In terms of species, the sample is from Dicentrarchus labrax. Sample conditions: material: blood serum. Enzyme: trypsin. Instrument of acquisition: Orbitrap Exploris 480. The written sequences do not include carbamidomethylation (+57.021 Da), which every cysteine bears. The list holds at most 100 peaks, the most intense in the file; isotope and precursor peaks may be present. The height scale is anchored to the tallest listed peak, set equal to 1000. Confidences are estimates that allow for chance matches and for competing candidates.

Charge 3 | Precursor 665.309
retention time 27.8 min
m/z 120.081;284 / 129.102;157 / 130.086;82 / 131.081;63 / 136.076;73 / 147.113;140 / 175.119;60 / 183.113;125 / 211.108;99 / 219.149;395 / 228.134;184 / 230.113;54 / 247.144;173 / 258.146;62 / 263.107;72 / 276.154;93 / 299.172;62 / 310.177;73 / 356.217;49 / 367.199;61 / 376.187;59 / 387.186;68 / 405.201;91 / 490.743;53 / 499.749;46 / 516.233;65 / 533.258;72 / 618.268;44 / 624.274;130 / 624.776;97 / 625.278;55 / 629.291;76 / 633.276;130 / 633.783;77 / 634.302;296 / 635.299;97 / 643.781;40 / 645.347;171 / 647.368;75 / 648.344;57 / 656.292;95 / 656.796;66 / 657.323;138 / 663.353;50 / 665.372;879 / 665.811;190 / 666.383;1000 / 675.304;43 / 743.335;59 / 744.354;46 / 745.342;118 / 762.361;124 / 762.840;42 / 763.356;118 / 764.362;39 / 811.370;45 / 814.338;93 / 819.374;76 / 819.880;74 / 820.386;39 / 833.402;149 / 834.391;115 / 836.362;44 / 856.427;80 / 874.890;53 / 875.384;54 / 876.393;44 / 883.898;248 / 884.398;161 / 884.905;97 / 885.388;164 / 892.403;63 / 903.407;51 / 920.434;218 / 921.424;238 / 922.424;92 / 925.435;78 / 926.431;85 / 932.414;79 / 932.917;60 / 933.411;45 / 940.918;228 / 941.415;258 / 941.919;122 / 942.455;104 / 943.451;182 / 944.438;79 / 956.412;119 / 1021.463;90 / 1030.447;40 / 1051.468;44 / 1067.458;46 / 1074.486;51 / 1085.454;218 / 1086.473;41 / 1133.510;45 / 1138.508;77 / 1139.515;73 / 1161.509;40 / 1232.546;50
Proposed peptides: {"LNELRDN(+0.98)SMSAQTQEEK": 0.98}
Modified residues: deamidation on N7 | Theoretical neutral mass: 1992.9058 Da | Intensity explained: 40% | Protein match: EGF-like domain-containing protein (LOC127374539, A0A8C4H5Z3) | Position in protein: 162-178 | Order not fixed by the main ion series: R5-N7
Interpreted peaks:
* 129.102 = y1-H2O
* 130.086 = y1-NH3
* 147.113 = y1
* 211.108 = b2-NH3
* 228.134 = b2
* 230.113 = internal-QT
* 258.146 = y2-H2O
* 276.154 = y2
* 387.186 = y3-H2O
* 405.201 = y3
* 516.233 = y4-NH3
* 533.258 = y4
* 618.268 = y11-H2O++
* 634.302 = y5
* 744.354 = y6-H2O
* 745.342 = y6-NH3
* 762.361 = y6
* 762.840 = y13++
* 819.374 = y14++
* 819.880 = y14++ isotope
* 820.386 = y14++ 2nd isotope
* 833.402 = y7
* 856.427 = b7
* 874.890 = y15-H2O++
* 875.384 = y15-H2O++ isotope
* 883.898 = y15++
* 884.398 = y15++ isotope
* 884.905 = y15++ 2nd isotope
* 903.407 = y8-NH3
* 920.434 = y8
* 925.435 = b8-H2O
* 926.431 = b8-NH3
* 932.414 = y16-NH3++
* 932.917 = y16-NH3++ isotope
* 933.411 = y16-NH3++ 2nd isotope
* 940.918 = y16++
* 941.415 = y16++ isotope
* 941.919 = y16++ 2nd isotope
* 943.451 = b8
* 1051.468 = y9
* 1074.486 = b9
* 1138.508 = y10
* 1139.515 = y10 isotope
* 1161.509 = b10
* 1232.546 = b11